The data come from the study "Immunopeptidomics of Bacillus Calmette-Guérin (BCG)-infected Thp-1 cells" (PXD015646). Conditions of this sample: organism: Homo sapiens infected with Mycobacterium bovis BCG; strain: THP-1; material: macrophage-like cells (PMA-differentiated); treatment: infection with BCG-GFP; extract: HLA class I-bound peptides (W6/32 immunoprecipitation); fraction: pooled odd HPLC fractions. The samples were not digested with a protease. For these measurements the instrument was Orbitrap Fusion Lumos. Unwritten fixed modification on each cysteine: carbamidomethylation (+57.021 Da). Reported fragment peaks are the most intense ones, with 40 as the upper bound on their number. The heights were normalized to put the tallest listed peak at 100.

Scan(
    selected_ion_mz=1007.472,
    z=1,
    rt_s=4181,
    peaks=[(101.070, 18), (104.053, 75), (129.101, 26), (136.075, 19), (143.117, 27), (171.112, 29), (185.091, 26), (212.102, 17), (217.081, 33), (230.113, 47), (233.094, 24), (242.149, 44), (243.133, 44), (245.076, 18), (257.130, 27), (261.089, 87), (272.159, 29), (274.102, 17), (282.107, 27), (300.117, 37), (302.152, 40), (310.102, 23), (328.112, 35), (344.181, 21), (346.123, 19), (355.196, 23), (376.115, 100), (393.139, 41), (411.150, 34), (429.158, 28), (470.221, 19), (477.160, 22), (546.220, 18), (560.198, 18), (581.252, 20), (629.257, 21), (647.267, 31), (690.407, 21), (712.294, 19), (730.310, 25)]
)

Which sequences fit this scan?
- GLMEDTTQL (prob. 99%)

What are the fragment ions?
171.112 = b2, 302.152 = b3, 546.220 = b5, 647.267 = b6, 242.149 = y2-H2O, 629.257 = b6-H2O, 730.310 = b7-H2O, 143.117 = a2, 328.112 = internal EDT-H2O, 346.123 = internal EDT, 376.115 = internal MED, 101.070 = immonium Q, 104.053 = immonium M

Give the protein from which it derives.
Tumor necrosis factor receptor superfamily member 21 (TNFRSF21, O75509, Homo sapiens), residues 496 to 504.

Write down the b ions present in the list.
b2, b3, b5 and b6.